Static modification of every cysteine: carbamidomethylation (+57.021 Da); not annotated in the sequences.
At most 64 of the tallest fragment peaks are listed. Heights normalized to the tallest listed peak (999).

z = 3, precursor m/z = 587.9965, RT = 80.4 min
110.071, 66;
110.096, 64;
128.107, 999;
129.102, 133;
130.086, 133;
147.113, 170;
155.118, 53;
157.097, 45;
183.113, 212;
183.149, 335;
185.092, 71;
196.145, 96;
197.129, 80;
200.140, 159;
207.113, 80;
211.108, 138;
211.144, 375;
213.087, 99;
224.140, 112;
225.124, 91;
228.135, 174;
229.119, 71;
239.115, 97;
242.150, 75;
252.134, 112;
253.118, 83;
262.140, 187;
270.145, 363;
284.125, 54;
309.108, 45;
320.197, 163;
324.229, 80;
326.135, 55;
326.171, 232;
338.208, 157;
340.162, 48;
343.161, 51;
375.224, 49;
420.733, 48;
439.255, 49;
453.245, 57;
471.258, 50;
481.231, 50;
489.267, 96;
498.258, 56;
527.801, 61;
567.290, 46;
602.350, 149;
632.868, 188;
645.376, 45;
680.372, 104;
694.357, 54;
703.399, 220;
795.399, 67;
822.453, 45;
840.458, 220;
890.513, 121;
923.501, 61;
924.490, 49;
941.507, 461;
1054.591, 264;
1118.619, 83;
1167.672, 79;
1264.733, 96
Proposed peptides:
1) [Acetyl]-LNLDPLITHTLNLDK - 99%
Molecular formula: C79H132N20O25 | Monoisotopic mass: 1760.9673 Da | Precursor mass error: +0.2 ppm | Source protein: Alcohol dehydrogenase 6 (ADH6, P28332) | Position in protein: 341-355 | Taxon: Homo sapiens | Order not shown by the fragments: L1-N2, L3-D4
Fragment annotation:
- 110.07: Imm-H
- 128.11: a1
- 129.10: y1-H2O
- 130.09: y1-NH3
- 147.11: y1
- 183.15: int. PL-CO
- 185.09: int. DP-CO
- 200.14: int. NL-CO
- 211.14: int. PL
- 213.09: int. DP
- 228.14: int. NL
- 229.12: int. LD
- 239.12: int. TH
- 242.15: a2
- 252.13: b2-H2O
- 253.12: b2-NH3
- 262.14: y2
- 270.15: b2
- 324.23: int. PLI
- 326.17: int. LDP
- 340.16: int. THT
- 343.16: int. NLD
- 375.22: y3
- 420.73: y7++
- 439.26: int. LDPL
- 453.25: int. ITHT
- 471.26: y8++
- 481.23: b4-NH3
- 489.27: y4
- 498.26: b4
- 527.80: y9++
- 602.35: y5
- 632.87: y11++
- 703.40: y6
- 822.45: y7-H2O
- 840.46: y7
- 923.50: y8-H2O
- 941.51: y8
- 1054.59: y9
- 1167.67: y10
- 1264.73: y11

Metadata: In terms of species, the sample is from Homo sapiens. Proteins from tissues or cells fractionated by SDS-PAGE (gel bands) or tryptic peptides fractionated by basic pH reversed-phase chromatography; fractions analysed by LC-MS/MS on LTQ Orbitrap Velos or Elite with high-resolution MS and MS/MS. The sample: clinical group: histologically normal; time: adult; material: liver; extract: SDS-PAGE gel protein fractionation; method: gel fractionation, LTQ Orbitrap Elite; fraction: 01. The proteins had been digested by trypsin. Fragmentation by HCD.